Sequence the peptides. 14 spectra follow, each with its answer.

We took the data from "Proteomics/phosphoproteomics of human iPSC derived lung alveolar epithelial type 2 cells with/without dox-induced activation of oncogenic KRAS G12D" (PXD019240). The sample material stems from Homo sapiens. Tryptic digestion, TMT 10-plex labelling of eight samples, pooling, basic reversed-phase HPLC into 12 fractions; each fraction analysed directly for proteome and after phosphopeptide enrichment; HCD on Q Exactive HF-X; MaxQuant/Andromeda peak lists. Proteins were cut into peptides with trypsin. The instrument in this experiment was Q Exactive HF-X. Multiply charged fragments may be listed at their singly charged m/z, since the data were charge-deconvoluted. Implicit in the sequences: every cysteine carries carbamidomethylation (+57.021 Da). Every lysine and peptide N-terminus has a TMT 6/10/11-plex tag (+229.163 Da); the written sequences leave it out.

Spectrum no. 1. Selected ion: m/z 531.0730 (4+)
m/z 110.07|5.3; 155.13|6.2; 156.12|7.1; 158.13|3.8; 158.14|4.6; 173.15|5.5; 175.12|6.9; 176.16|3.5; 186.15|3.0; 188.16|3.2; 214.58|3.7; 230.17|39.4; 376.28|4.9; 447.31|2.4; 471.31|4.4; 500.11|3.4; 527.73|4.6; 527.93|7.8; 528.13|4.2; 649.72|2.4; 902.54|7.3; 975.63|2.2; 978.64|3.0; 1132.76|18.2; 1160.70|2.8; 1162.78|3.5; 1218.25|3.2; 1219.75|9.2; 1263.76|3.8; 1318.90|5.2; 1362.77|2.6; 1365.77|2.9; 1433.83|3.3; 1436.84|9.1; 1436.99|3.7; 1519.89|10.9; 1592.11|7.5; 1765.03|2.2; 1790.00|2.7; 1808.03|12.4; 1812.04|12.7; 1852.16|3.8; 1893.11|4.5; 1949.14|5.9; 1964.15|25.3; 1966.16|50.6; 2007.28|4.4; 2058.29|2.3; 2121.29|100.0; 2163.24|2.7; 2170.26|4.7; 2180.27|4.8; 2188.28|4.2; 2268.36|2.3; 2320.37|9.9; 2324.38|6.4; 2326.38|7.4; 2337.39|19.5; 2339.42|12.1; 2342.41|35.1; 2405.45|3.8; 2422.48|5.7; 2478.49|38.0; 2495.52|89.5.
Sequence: AEKDSKAEQAK (0.90)
Calculated monoisotopic mass: 2120.2613 Da; Bonds covered: 3 of 10; Precursor neutral mass: 2120.263 Da
Matched peaks:
376.28 y1
447.31 y2
1219.75 y7
902.54 b4
230.17 whole tag

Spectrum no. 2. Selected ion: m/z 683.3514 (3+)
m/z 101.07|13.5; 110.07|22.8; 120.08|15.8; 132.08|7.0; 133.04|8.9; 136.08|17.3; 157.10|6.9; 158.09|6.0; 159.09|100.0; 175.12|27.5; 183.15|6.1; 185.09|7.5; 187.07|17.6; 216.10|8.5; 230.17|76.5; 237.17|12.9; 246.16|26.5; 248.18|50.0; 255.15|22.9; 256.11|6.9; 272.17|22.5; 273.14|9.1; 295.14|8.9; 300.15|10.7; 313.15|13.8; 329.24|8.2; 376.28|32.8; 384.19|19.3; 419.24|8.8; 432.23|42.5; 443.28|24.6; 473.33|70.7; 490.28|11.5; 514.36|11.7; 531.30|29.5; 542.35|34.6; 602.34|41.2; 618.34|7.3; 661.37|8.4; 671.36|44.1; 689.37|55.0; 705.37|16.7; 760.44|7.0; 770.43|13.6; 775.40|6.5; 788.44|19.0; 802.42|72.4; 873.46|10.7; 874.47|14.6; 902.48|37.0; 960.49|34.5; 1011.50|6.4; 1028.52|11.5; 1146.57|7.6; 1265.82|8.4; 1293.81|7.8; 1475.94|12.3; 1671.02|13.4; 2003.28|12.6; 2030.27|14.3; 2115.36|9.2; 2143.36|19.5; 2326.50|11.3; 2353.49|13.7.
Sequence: SDVASVNWSAPSQAFPR (0.99)
Calculated monoisotopic mass: 2047.0326 Da; Bonds covered: 15 of 16; Precursor neutral mass: 2047.032 Da
Matched peaks:
175.12 y1
272.17 y2
419.24 y3
490.28 y4
618.34 y5
705.37 y6
802.42 y7
873.46 y8
960.49 y9
1146.57 y10
432.23 b2
531.30 b3
602.34 b4
689.37 b5
788.44 b6
902.48 b7
158.09 y1-NH3
255.15 y2-NH3
671.36 b5-H2O
770.43 b6-H2O
661.37 a5
760.44 a6
157.10 internal PS-CO
185.09 internal PS
216.10 internal SQ
295.14 internal PSQ-H2O
313.15 internal PSQ
384.19 internal APSQ
101.07 immonium Q
120.08 immonium F
159.09 immonium W
230.17 whole tag

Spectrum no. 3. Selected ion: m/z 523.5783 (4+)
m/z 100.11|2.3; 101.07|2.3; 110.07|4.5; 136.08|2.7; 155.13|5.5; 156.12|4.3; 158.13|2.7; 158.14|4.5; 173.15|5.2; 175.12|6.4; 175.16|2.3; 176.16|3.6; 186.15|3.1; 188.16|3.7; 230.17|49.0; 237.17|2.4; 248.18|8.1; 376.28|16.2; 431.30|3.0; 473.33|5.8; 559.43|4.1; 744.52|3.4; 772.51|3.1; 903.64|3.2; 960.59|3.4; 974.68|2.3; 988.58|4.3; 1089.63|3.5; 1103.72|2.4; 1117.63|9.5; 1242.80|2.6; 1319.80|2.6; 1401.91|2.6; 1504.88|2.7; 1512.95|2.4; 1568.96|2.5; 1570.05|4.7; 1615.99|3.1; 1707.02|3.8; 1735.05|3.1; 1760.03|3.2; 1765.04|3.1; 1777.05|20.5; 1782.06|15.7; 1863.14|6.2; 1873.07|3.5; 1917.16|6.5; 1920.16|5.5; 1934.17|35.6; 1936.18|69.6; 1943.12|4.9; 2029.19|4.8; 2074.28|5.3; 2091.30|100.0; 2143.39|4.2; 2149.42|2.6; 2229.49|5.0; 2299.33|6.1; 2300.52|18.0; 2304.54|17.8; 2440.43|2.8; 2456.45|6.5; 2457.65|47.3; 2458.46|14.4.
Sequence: KGQSEEIQKK (0.90)
Calculated monoisotopic mass: 2090.2871 Da; Bonds covered: 6 of 9; Precursor neutral mass: 2090.284 Da
Matched peaks:
376.28 y1
431.30 y3^2
974.68 y4
1103.72 y5
1319.80 y7
1504.88 y9
772.51 b3
988.58 b5
1117.63 b6
559.43 a1
744.52 a3
960.59 a5
1089.63 a6
2091.30 precursor
101.07 immonium Q
230.17 whole tag

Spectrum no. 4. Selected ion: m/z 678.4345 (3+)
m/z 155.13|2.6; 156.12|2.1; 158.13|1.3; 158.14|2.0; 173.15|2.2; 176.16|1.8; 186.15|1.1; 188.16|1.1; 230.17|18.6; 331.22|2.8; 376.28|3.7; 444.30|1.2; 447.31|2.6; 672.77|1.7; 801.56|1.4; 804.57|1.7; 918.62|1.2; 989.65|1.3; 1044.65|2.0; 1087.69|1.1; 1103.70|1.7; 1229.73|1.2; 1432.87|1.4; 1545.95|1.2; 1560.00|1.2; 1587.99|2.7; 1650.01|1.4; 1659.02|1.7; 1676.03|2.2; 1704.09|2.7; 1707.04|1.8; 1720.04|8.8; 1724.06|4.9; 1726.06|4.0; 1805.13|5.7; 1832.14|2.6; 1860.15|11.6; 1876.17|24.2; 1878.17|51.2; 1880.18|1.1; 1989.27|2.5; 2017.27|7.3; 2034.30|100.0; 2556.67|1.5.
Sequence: TLKENANKAK (0.90)
Calculated monoisotopic mass: 2032.2816 Da; Bonds covered: 9 of 9; Precursor neutral mass: 2032.282 Da
Matched peaks:
376.28 y1
447.31 y2
804.57 y3
918.62 y4
989.65 y5
1103.70 y6
331.22 b1
444.30 b2
801.56 b3
1044.65 b5
1229.73 b7
672.77 precursor-NH3^3
230.17 whole tag

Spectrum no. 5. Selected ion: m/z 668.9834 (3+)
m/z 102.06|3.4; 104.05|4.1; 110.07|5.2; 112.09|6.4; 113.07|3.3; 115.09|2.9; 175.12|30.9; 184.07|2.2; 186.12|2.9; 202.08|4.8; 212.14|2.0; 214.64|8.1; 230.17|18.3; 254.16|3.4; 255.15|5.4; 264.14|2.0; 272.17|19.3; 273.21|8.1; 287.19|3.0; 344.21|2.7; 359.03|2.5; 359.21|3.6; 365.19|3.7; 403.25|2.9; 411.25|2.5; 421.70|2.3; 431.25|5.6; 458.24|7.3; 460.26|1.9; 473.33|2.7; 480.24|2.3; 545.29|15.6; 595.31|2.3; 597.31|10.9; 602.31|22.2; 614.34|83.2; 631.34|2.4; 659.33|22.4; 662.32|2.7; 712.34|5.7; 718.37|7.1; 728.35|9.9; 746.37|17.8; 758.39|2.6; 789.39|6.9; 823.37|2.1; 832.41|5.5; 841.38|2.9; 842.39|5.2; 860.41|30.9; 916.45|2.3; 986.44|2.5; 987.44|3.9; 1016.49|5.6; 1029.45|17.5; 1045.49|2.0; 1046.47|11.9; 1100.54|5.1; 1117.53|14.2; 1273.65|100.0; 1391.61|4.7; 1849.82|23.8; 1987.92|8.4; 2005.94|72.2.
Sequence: GGSNGGSNVGMEDGERPR (0.99)
Calculated monoisotopic mass: 2003.9282 Da; Bonds covered: 15 of 17; Precursor neutral mass: 2003.928 Da
Matched peaks:
175.12 y1
272.17 y2
214.64 y3^2
614.34 y5
365.19 y6^2
1046.47 y9
287.19 b1
344.21 b2
431.25 b3
545.29 b4
602.31 b5
659.33 b6
746.37 b7
860.41 b8
1016.49 b10
1391.61 b13
254.16 y2-H2O
255.15 y2-NH3
411.25 y3-NH3
597.31 y5-NH3
712.34 y6-NH3
841.38 y7-NH3
1029.45 y9-NH3
728.35 b7-H2O
842.39 b8-H2O
403.25 a3
631.34 a6
718.37 a7
832.41 a8
184.07 internal SN-H2O
202.08 internal SN
102.06 immonium E
104.05 immonium M
112.09 immonium R-NH3
230.17 whole tag

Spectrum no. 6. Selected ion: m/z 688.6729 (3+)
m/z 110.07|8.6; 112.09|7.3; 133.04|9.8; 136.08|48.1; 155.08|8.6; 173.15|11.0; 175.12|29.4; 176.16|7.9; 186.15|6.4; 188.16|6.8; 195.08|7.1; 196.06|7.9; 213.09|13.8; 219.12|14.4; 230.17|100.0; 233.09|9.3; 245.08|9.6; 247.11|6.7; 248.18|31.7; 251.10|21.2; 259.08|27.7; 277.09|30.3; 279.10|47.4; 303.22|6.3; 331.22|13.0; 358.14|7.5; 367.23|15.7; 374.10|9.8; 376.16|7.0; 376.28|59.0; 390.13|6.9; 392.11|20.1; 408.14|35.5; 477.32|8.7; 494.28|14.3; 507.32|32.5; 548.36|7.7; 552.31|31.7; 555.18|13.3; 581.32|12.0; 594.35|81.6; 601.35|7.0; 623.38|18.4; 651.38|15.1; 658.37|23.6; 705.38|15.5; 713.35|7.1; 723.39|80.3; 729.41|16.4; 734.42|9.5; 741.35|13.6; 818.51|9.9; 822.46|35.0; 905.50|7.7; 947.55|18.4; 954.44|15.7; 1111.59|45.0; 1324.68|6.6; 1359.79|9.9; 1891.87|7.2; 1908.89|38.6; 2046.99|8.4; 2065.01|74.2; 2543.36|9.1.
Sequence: TYSCPDCGKTFNR (0.90)
Calculated monoisotopic mass: 2062.9970 Da; Bonds covered: 6 of 12; Precursor neutral mass: 2062.997 Da
Matched peaks:
175.12 y1
1111.59 y7
331.22 b1
494.28 b2
581.32 b3
741.35 b4
303.22 a1
713.35 a4
112.09 immonium R-NH3
133.04 immonium C(cam)
136.08 immonium Y
230.17 whole tag

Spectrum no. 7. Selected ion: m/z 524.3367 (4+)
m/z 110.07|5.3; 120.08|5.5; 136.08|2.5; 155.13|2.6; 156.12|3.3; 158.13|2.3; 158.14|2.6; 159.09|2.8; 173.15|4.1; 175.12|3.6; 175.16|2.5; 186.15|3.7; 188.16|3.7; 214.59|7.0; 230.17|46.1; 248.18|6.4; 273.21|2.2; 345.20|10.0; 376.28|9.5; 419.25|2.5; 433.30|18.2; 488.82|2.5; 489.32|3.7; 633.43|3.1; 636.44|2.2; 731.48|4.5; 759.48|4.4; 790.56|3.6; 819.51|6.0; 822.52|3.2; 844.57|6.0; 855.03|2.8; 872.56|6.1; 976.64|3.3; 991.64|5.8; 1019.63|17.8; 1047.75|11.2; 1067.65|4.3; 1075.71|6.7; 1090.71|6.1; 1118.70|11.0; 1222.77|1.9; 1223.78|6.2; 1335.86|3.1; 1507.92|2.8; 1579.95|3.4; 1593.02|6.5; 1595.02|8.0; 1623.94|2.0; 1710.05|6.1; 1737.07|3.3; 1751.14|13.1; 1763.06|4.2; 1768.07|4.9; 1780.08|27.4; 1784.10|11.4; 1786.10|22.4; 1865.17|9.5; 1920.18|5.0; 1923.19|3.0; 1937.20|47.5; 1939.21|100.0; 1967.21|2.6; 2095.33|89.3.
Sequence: DGKIFVWKGK (0.99)
Calculated monoisotopic mass: 2093.3173 Da; Bonds covered: 8 of 9; Precursor neutral mass: 2093.318 Da
Matched peaks:
376.28 y1
433.30 y2
790.56 y3
976.64 y4
488.82 y4^2
1075.71 y5
1222.77 y6
1335.86 y7
345.20 b1
759.48 b3
872.56 b4
1019.63 b5
1118.70 b6
822.52 b8-H2O^2
731.48 a3
844.57 a4
991.64 a5
1090.71 a6
120.08 immonium F
159.09 immonium W
230.17 whole tag

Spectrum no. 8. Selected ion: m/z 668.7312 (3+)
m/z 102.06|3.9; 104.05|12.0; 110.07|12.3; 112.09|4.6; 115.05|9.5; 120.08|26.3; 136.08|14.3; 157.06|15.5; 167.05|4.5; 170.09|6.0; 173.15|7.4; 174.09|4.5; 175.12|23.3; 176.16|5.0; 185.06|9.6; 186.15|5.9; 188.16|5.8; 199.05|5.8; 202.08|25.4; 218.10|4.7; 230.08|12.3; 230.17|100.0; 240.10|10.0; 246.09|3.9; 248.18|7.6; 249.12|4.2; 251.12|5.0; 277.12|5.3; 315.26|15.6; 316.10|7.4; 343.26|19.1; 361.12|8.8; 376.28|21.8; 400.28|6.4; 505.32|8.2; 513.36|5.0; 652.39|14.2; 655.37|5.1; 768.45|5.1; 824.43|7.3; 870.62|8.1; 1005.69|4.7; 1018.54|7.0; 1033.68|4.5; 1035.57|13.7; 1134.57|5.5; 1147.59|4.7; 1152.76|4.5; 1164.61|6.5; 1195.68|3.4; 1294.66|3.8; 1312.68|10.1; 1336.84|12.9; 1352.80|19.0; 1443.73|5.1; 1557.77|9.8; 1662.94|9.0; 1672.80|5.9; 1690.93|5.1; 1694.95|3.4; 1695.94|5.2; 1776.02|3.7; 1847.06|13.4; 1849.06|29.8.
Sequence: IGLKYFGDFEK (0.99)
Calculated monoisotopic mass: 2003.1700 Da; Bonds covered: 9 of 10; Precursor neutral mass: 2003.172 Da
Matched peaks:
376.28 y1
505.32 y2
652.39 y3
824.43 y5
1134.57 y7
343.26 b1
400.28 b2
513.36 b3
870.62 b4
1033.68 b5
1352.80 b8
315.26 a1
1005.69 a5
102.06 immonium E
120.08 immonium F
136.08 immonium Y
230.17 whole tag

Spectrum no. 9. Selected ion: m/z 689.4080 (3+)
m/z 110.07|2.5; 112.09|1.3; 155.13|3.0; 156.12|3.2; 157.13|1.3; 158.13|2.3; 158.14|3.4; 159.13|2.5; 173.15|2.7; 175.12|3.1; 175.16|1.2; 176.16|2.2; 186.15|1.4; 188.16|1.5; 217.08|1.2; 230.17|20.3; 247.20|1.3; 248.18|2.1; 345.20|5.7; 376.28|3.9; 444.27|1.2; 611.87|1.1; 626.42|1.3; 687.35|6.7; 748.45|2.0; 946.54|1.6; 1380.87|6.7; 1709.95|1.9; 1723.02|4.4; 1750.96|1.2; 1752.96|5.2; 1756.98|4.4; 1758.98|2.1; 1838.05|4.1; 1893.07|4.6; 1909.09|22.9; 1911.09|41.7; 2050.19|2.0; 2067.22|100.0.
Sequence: DVQDECKKK (0.90)
Calculated monoisotopic mass: 2065.2013 Da; Bonds covered: 4 of 8; Precursor neutral mass: 2065.202 Da
Matched peaks:
376.28 y1
345.20 b1
444.27 b2
687.35 b4
230.17 whole tag

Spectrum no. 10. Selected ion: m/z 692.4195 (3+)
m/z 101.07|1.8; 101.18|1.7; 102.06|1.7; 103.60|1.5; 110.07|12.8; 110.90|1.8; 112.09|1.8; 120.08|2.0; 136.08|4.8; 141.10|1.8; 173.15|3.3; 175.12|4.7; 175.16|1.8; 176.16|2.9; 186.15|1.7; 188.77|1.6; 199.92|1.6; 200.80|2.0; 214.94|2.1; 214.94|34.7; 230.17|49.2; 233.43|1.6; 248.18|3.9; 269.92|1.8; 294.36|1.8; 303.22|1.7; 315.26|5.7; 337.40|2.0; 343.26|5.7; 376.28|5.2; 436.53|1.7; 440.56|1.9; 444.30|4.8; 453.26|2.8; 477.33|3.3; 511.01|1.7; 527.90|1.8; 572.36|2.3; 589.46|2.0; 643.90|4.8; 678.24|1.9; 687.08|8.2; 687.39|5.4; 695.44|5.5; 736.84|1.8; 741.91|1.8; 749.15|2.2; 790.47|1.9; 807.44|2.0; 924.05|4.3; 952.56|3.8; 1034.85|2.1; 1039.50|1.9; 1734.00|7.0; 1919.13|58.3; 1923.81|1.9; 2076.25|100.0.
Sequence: LTQDAVAKANQTK (0.90)
Calculated monoisotopic mass: 2074.2355 Da; Bonds covered: 7 of 12; Precursor neutral mass: 2074.237 Da
Matched peaks:
376.28 y1
477.33 y2
790.47 y5
343.26 b1
444.30 b2
572.36 b3
687.39 b4
315.26 a1
101.07 immonium Q
230.17 whole tag

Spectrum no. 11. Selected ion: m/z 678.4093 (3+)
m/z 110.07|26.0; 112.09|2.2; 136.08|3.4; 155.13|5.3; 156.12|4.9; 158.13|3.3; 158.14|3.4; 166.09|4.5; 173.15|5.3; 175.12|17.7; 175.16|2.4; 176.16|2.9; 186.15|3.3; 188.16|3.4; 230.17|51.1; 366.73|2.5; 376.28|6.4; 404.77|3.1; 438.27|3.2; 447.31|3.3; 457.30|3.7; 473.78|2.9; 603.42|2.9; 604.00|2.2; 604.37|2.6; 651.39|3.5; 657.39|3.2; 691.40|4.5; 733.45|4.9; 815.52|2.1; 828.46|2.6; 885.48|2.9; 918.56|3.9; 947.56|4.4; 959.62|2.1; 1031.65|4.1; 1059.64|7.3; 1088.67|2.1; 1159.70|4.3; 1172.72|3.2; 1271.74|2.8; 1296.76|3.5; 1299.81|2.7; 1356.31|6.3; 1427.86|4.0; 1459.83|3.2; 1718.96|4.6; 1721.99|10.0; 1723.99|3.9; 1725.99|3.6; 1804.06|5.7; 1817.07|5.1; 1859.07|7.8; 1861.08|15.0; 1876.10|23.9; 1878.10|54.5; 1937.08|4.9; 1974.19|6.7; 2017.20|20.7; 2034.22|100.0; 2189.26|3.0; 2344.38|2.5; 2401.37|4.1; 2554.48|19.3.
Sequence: GGNKMIIEEAKR (0.90)
Calculated monoisotopic mass: 2032.2072 Da; Bonds covered: 7 of 11; Precursor neutral mass: 2032.206 Da
Matched peaks:
175.12 y1
603.42 y3
366.73 y4^2
815.52 b4
473.78 b5^2
1059.64 b6
1172.72 b7
651.39 b8^2
1031.65 a6
112.09 immonium R-NH3
230.17 whole tag

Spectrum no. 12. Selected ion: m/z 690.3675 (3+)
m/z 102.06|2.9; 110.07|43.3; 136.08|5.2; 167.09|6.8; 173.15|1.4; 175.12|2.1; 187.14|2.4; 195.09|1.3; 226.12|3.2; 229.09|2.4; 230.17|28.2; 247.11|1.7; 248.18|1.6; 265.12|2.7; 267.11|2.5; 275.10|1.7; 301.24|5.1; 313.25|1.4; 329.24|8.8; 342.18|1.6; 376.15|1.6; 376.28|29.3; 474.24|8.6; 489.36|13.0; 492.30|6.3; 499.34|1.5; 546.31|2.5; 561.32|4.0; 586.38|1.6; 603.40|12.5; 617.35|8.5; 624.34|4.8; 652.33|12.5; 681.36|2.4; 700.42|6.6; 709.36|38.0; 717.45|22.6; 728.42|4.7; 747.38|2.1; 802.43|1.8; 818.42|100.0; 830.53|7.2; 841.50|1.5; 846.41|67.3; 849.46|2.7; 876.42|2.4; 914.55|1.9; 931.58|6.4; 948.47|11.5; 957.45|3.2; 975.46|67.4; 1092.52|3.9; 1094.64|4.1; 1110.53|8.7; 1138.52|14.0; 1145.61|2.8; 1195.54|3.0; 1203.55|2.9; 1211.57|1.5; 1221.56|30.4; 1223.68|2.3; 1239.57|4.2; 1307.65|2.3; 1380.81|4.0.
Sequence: VYCGHEYTINNLK (0.99)
Calculated monoisotopic mass: 2068.0817 Da; Bonds covered: 12 of 12; Precursor neutral mass: 2068.081 Da
Matched peaks:
376.28 y1
489.36 y2
603.40 y3
717.45 y4
830.53 y5
931.58 y6
1094.64 y7
1223.68 y8
329.24 b1
492.30 b2
652.33 b3
709.36 b4
846.41 b5
975.46 b6
1138.52 b7
1239.57 b8
586.38 y3-NH3
700.42 y4-NH3
914.55 y6-NH3
957.45 b6-H2O
1221.56 b8-H2O
301.24 a1
624.34 a3
681.36 a4
818.42 a5
1110.53 a7
1211.57 a8
167.09 internal GH-CO
195.09 internal GH
229.09 internal NN
247.11 internal YT-H2O
265.12 internal YT
267.11 internal HE
342.18 internal INN
102.06 immonium E
110.07 immonium H
136.08 immonium Y
230.17 whole tag

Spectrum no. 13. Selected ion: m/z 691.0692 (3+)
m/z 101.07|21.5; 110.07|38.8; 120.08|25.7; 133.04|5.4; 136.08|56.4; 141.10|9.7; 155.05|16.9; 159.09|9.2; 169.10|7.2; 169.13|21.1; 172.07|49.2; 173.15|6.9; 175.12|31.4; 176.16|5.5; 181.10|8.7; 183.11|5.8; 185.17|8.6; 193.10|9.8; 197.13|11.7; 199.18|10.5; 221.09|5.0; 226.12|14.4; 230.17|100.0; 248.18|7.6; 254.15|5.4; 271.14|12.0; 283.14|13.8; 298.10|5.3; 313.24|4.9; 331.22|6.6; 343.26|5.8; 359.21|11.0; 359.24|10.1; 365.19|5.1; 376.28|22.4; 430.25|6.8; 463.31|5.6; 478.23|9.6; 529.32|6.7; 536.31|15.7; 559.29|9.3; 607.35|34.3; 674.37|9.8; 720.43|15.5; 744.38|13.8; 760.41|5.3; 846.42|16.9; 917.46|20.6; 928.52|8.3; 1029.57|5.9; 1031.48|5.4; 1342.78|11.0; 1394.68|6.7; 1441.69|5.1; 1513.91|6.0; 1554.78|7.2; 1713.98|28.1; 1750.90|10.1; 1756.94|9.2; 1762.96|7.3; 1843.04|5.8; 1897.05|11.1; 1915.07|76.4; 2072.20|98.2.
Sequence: EAEGQLQKLQEALR (0.90)
Calculated monoisotopic mass: 2070.1839 Da; Bonds covered: 7 of 13; Precursor neutral mass: 2070.186 Da
Matched peaks:
175.12 y1
359.24 y3
359.21 b1
430.25 b2
559.29 b3
744.38 b5
1342.78 b8
331.22 a1
101.07 immonium Q
230.17 whole tag

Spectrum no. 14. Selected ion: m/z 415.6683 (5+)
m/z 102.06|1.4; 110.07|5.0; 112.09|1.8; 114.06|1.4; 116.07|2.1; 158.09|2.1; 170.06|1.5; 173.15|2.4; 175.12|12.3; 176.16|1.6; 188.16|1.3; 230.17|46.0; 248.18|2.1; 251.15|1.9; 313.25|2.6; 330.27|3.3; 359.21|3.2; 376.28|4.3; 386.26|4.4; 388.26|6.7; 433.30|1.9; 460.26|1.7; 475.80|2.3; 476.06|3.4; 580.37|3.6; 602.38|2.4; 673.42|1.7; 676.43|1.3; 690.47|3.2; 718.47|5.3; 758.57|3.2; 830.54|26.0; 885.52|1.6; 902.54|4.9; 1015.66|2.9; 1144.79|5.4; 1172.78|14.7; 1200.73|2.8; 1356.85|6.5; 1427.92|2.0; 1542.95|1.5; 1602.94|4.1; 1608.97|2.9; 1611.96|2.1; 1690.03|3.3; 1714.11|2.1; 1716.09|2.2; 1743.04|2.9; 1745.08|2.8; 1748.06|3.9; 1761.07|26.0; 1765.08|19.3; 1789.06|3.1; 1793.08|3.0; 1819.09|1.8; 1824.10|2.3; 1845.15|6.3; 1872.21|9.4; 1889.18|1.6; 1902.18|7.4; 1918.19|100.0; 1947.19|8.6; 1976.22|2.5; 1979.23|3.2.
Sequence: MKPKPWSKR (0.90)
Calculated monoisotopic mass: 2073.3056 Da; Bonds covered: 5 of 8; Precursor neutral mass: 2073.305 Da
Matched peaks:
175.12 y1
902.54 y5
1356.85 y7
1714.11 y8
718.47 b2
1172.78 b4
1542.95 b7
158.09 y1-NH3
602.38 y3-NH3
885.52 y5-NH3
690.47 a2
1144.79 a4
112.09 immonium R-NH3
230.17 whole tag